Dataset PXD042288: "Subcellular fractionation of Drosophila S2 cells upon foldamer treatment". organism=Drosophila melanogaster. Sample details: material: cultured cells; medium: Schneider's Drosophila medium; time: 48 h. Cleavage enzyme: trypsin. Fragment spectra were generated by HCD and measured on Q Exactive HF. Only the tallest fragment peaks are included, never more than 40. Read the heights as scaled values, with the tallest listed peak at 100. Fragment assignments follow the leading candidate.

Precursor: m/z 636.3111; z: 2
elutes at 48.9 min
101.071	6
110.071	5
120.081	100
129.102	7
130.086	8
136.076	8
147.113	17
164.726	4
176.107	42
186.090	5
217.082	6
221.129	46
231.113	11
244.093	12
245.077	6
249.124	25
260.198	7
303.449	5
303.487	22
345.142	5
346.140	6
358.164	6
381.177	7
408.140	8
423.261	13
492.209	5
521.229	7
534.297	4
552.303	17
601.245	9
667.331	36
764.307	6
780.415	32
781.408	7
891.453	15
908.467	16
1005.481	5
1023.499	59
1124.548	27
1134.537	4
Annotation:
120.08 imm(F)
1023.50 y8
221.13 a2
667.33 y5
780.42 y6
1124.55 y9
249.12 b2
552.30 y4
147.11 y1
908.47 y7
891.45 y7-NH3
423.26 y3
244.09 int(DQ)
231.11 b2-H2O
408.14 int(DEY)
130.09 y1-NH3
136.08 imm(Y)
521.23 int(IDEY)
260.20 y2
129.10 y1-H2O
217.08 int(TD)
346.14 b3-H2O
101.07 imm(Q)
245.08 int(DE)
358.16 int(IDE)
492.21 b4
345.14 int(TDQ)
1005.48 y8-H2O
534.30 y4-H2O
Ranking:
1) FTDQIDEYIK [confident]
Modifications: none
Formula: C58H86N12O20
Monoisotopic mass: 1270.6081 Da
Precursor mass error: -0.4 ppm
Matched intensity: 81%
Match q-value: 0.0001
Stretches of unproven order: none